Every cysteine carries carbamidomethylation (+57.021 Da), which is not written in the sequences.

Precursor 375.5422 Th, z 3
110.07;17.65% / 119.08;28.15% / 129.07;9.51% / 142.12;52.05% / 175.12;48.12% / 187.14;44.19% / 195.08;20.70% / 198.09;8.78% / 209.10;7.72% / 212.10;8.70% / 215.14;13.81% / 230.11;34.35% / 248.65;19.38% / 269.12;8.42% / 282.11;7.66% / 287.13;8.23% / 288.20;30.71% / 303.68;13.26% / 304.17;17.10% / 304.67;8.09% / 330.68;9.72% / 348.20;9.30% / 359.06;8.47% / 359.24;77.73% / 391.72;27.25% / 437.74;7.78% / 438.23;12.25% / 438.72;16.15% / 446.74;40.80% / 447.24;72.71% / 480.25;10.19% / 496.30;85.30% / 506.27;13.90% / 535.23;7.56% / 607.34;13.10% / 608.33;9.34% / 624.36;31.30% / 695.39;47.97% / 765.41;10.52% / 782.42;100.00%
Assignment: ITQSAQHALR - 99%
PTMs: none | Elemental formula: C47H81N17O15 | Error: -4.5 ppm | Organism: Homo sapiens | Stretches of unproven order: none
Assigned peaks:
782.42	y7+
496.30	y4+
359.24	y3+
447.24	y8-NH3++
175.12	y1+
695.39	y6+
187.14	a2+
446.74	y8-H2O++
230.11	TQ internal
624.36	y5+
288.20	y2+
391.72	y7++
248.65	y4++
110.07	H immonium
304.17	y5-NH3++
506.27	y9++
215.14	b2+
348.20	y6++
212.10	TQ-H2O internal
269.12	QSA-H2O internal
287.13	QSA internal
209.10	HA internal

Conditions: Source species: Homo sapiens. Acquired with HCD fragmentation.